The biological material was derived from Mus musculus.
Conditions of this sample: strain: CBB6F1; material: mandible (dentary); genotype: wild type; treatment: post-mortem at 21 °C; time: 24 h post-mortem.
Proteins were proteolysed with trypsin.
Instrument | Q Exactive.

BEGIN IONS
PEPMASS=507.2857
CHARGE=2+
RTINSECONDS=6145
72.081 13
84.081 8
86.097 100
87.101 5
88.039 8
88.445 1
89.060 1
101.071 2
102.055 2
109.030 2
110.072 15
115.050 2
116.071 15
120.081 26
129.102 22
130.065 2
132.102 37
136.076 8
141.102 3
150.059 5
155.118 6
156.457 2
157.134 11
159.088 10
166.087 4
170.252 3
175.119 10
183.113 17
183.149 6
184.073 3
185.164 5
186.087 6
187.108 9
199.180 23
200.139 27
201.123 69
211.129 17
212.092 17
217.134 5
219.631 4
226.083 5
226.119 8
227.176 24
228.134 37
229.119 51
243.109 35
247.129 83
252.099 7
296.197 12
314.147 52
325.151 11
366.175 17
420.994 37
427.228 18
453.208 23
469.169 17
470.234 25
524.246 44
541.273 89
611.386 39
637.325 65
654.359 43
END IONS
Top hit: NLNQALLDL
Est. probability: 99%
Modified residues: none
Elemental formula: C44H76N12O15
Monoisotopic mass: 1012.5553 Da
Share of listed intensity explained: 63%
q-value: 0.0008
Peptide ends: one end was not made by the enzyme
Stretches of unproven order: N1-L2, N3-Q4
Peak identities: 86.097 imm(L/I) | 87.101 imm(L/I) isotope | 88.039 imm(D) | 101.071 imm(Q) | 132.102 y1 | 199.180 internal LL-CO | 200.139 a2 | 227.176 internal LL | 228.134 b2 | 229.119 y2-H2O | 243.109 internal NQ | 247.129 y2 | 314.147 internal NQA | 325.151 b3-NH3 | 427.228 internal LNQA | 453.208 b4-NH3 | 470.234 b4 | 524.246 b5-NH3 | 541.273 b5 | 637.325 b6-NH3 | 654.359 b6